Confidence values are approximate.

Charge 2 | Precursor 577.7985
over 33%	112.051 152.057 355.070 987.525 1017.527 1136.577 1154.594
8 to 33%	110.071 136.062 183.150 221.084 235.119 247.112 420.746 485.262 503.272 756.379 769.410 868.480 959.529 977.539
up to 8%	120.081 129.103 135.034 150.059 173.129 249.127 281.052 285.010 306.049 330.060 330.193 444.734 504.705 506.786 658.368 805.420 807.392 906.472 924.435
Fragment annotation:
150.059 → y1 +M
249.127 → y2 +V
807.392 → y7
1017.527 → y9 +PI
235.119 → b2 +HP
805.420 → b7
906.472 → b8 +T
503.272 → b9^2 +V
330.193 → b3-H2O
658.368 → b6-H2O
444.734 → b8-H2O^2
987.525 → b9-H2O
1154.594 → prec
110.071 → imm H
Possible peptides:
  HPIAKEETVM, 99%
Modifications: none; Formula: C50H83N13O16S; Monoisotopic mass: 1153.5801 Da; Intensity explained: 40%; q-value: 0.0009; Protein: Versican core protein (VCAN, P13611); Measured neutral mass: 1153.582 Da; Residues whose order the peaks leave open: A4-E7

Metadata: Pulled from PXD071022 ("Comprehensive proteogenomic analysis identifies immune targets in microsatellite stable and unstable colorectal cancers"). This one is from Homo sapiens. Sample details: material: primary tumor tissue (rectum); clinical group: rectum adenocarcinoma; extract: HLA class I peptides (W6/32 immunoprecipitation). Enzyme: none (no digestion step). Data were collected on Orbitrap Ascend.